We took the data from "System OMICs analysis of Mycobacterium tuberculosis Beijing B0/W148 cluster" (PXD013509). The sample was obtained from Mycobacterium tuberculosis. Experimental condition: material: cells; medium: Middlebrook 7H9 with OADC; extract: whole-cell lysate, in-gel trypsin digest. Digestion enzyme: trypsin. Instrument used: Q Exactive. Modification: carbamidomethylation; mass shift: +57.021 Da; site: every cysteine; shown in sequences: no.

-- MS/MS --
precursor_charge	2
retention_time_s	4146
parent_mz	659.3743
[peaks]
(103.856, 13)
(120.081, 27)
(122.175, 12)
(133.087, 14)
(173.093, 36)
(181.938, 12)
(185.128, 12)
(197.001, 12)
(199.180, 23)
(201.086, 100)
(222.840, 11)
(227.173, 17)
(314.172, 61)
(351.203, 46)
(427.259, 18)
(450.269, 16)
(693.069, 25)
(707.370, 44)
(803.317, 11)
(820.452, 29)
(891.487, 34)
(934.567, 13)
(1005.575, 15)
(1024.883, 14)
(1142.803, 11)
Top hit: AELLALGAEVFGK
Reliability: 0.99
Could also be: n/a
Monoisotopic mass: 1316.7340 Da | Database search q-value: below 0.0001 | Neutral mass: 1316.734 Da | Stretches of unproven order: A1-E2, G7-E9, F11-K13
Peak labels: Imm-F = 120.081, a2 = 173.093, internal LA = 185.128, internal LL-CO = 199.180, b2 = 201.086, internal LL = 227.173, b3 = 314.172, y3 = 351.203, b4 = 427.259, y4 = 450.269, y7 = 707.370, y8 = 820.452, y9 = 891.487